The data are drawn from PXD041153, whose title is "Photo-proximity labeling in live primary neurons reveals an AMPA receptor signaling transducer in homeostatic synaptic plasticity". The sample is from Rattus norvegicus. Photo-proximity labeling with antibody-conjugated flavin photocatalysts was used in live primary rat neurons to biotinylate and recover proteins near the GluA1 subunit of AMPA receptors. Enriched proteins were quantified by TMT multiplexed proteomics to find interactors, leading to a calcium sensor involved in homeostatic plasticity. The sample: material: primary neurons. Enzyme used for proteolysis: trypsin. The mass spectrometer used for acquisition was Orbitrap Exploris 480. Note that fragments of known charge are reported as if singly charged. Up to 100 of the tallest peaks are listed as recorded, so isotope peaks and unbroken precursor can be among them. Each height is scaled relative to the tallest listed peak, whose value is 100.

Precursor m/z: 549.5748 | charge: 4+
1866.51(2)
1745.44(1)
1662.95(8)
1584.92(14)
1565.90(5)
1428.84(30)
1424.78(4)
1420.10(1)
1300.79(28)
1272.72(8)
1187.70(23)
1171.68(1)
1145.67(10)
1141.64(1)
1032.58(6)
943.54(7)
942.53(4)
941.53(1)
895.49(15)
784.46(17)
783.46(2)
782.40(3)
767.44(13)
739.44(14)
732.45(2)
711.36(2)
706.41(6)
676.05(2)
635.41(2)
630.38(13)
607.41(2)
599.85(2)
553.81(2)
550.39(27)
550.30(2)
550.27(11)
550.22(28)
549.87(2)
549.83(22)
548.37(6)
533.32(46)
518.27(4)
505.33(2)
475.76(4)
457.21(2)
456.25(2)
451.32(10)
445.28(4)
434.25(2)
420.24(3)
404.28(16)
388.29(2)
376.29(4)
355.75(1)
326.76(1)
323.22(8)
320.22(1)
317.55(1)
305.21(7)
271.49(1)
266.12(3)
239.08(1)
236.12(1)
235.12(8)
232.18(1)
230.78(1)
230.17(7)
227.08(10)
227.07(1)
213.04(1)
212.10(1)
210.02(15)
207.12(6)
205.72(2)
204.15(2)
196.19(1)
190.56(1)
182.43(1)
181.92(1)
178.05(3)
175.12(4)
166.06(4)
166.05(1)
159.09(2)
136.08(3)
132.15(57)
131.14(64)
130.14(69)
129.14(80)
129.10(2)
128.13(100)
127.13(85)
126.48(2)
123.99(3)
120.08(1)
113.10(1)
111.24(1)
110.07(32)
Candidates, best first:
1) [TMTpro]-VEPHQLAIDRPSPK[TMTpro]: confident, 99%
Modified residues: a TMTpro tag on the N-terminus and a TMTpro tag on K14 | Chemical formula: C86[13C]14H165N23[15N]4O27 | Monoisotopic mass: 2194.2719 Da | Precursor mass error: -0.8 ppm | Bond coverage: 9 of 13 | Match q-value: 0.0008 | Neutral mass: 2194.270 Da
Explained peaks:
451.32: y1
635.41: y3
732.45: y4
1187.70: y8
1300.79: y9
1428.84: y10
1565.90: y11
783.46: y11++
1662.95: y12
404.28: b1
533.32: b2
630.38: b3
767.44: b4
895.49: b5
706.41: y10-NH3++
376.29: a1
505.33: a2
739.44: a4
207.12: int(PH-CO)
235.12: int(PH)
266.12: int(HQ)
456.25: int(AIDR)
110.07: immonium H
305.21: whole tag
127.13: reporter ion
128.13: reporter ion
129.14: reporter ion
130.14: reporter ion
131.14: reporter ion
132.15: reporter ion
236.12: int(PH) 13C